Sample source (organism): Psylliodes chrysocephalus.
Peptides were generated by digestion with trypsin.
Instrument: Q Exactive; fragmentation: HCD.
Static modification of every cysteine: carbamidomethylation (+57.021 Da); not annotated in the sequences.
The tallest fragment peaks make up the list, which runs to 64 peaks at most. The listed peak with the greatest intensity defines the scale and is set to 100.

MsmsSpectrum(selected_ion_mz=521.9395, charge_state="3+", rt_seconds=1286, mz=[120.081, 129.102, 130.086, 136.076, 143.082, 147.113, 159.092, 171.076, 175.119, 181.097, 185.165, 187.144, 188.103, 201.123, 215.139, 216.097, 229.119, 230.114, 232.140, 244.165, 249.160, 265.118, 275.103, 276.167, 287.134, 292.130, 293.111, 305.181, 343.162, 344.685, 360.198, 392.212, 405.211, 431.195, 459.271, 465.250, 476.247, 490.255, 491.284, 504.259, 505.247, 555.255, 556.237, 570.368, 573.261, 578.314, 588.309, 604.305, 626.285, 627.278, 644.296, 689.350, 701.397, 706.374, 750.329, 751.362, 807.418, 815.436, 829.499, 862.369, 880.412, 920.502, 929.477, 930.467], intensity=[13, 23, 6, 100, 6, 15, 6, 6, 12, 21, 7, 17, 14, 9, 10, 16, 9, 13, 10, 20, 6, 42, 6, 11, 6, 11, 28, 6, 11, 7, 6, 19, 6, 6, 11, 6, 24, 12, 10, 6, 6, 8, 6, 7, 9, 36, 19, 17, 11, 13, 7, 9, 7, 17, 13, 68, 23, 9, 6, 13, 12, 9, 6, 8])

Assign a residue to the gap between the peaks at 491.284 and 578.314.
The spacing of 87.030 matches serine (S), whose residue mass is 87.032.

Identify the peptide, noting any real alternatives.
{"NTGTQAALTQSVSSAK": "very high"}

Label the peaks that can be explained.
147.113	y1
305.181	y3
392.212	y4
491.284	y5
578.314	y6
706.374	y7
807.418	y8
920.502	y9
216.097	b2
573.261	b6
644.296	b7
129.102	y1-H2O
130.086	y1-NH3
201.123	y2-NH3
689.350	y7-NH3
344.685	y7-H2O(2+)
555.255	b6-H2O
556.237	b6-NH3
626.285	b7-H2O
627.278	b7-NH3
188.103	a2
287.134	internal GTQ

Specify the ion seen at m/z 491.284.
The ion y5 gives the peak at m/z 491.284; it corresponds to the last 5 residues (VSSAK), charge 1+.

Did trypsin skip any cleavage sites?
None present.